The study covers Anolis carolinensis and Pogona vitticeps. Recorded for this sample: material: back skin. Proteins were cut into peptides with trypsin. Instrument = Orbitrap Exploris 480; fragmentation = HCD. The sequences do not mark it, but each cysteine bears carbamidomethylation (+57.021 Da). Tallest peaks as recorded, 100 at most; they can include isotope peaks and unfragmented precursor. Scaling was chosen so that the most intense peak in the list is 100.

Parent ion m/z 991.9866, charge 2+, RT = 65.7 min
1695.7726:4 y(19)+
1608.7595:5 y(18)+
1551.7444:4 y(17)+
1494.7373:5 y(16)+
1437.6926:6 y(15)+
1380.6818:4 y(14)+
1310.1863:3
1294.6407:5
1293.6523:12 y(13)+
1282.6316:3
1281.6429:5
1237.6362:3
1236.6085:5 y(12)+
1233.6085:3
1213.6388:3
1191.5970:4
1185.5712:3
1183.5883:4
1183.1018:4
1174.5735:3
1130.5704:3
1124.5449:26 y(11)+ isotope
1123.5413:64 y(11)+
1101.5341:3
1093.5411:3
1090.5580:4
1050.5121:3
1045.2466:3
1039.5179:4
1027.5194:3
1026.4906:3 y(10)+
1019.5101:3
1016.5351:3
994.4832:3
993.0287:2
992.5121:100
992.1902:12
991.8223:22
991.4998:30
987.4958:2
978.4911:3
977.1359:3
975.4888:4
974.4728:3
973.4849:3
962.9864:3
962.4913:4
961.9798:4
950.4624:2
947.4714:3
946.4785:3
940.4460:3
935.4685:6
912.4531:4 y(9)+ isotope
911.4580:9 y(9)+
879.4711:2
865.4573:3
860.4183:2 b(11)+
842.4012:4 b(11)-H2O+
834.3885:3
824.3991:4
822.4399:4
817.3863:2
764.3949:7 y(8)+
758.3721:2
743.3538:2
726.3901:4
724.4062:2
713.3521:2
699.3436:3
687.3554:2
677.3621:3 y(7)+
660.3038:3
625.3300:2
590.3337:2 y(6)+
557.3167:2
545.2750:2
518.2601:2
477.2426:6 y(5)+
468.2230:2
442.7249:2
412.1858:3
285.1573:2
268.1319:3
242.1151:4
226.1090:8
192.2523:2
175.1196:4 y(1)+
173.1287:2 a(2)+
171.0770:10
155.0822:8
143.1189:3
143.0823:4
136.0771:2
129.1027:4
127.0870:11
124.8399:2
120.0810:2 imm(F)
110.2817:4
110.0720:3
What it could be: {"VTSSGGGGSGLPDFSSLGSSAR": "90%"}
Calculated monoisotopic mass: 1981.9341 Da | Cleavages seen: 16 of 21 | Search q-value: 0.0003 | Source protein: Fibrinogen alpha chain (FGA, A0A6J0SKZ0) | Protein positions: 377-398 | Organism: Pogona vitticeps | Precursor neutral mass: 1981.959 Da